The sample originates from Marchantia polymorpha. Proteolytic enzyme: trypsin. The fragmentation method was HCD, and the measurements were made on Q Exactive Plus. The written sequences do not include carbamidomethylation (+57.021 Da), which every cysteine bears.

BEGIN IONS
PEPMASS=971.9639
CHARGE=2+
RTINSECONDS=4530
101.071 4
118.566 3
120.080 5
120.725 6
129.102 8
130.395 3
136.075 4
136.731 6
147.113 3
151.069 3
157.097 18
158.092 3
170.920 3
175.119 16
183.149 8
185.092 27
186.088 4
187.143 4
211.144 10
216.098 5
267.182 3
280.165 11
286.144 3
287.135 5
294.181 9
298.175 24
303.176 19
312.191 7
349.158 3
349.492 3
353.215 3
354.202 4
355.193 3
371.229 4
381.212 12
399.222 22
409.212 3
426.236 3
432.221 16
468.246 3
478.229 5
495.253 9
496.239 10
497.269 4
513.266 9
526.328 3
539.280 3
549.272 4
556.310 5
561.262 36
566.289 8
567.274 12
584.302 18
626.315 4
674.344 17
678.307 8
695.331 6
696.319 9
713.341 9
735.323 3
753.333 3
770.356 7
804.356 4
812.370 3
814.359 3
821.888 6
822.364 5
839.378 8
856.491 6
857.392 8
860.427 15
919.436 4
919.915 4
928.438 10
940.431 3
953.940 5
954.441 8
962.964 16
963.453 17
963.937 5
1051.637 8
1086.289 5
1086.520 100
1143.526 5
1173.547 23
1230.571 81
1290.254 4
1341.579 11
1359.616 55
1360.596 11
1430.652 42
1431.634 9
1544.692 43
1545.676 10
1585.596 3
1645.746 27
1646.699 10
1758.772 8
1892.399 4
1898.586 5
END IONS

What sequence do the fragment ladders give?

The precursor is at m/z 971.9639, its charge is 2+, and its neutral mass is 1941.913 Da.

Reading the y ions from the C-terminus, with water plus a proton (19.018) as the start:
y1 175.119: +156.101 = R
y2 303.176: +128.057 = Q
y3 432.221: +129.045 = E
y4 561.262: +129.041 = E
y5 674.344: +113.082 = L/I
y6 860.427: +186.083 = W
y8 1086.520: +226.093 = possibly E + P (order not shown)
y9 1173.547: +87.027 = S
y10 1230.571: +57.024 = G
y11 1359.616: +129.045 = E
y12 1430.652: +71.036 = A
y13 1544.692: +114.040 = N
y14 1645.746: +101.054 = T
Gap from the last y ion to MH+: 297.17 = an unread stretch

In the b series, reading runs from the N-terminus and begins at a proton (1.007):
b2 185.092: +184.085 = possibly P + S (order not shown)
b3 298.175: +113.083 = L/I
b4 399.222: +101.047 = T
b5 513.266: +114.044 = N
b6 584.302: +71.036 = A
b7 713.341: +129.039 = E
b8 770.356: +57.015 = G
b9 857.392: +87.036 = S
b10 954.441: +97.049 = P

From b 954.441, y 860.427 and the neutral mass: 129.06 = E

Result: <184.085>LTNAEGSPEWLEEQR, incomplete where a mass is shown. Any L could be I.

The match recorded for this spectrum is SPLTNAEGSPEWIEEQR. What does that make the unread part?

The gap of 184.085 is SP, calculated 184.085.
The peptide's calculated mass is 1941.907 Da.

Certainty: high, 99%
Annotated peaks: 175.12: y1, 303.18: y2, 432.22: y3, 561.26: y4, 674.34: y5, 860.43: y6, 1086.52: y8, 1173.55: y9, 1230.57: y10, 1359.62: y11, 1430.65: y12, 1544.69: y13, 1645.75: y14, 928.44: y16(2+), 185.09: b2, 298.18: b3, 399.22: b4, 513.27: b5, 584.30: b6, 713.34: b7, 770.36: b8, 857.39: b9, 954.44: b10, 158.09: y1-NH3, 814.36: y14-H2O(2+), 919.44: y16-H2O(2+), 280.17: b3-H2O, 381.21: b4-H2O, 495.25: b5-H2O, 496.24: b5-NH3, 566.29: b6-H2O, 567.27: b6-NH3, 695.33: b7-H2O, 696.32: b7-NH3, 753.33: b8-NH3, 839.38: b9-H2O, 157.10: a2, 371.23: a4, 556.31: a6, 962.96: p-H2O(2+), 963.45: p-NH3(2+), 183.15: PL-CO internal, 186.09: NA internal, 211.14: PL internal, 216.10: TN internal, 287.14: TNA internal, 294.18: PLT-H2O internal, 312.19: PLT internal, 426.24: PLTN internal, 497.27: PLTNA internal, 626.32: PLTNAE internal, 101.07: imm. Q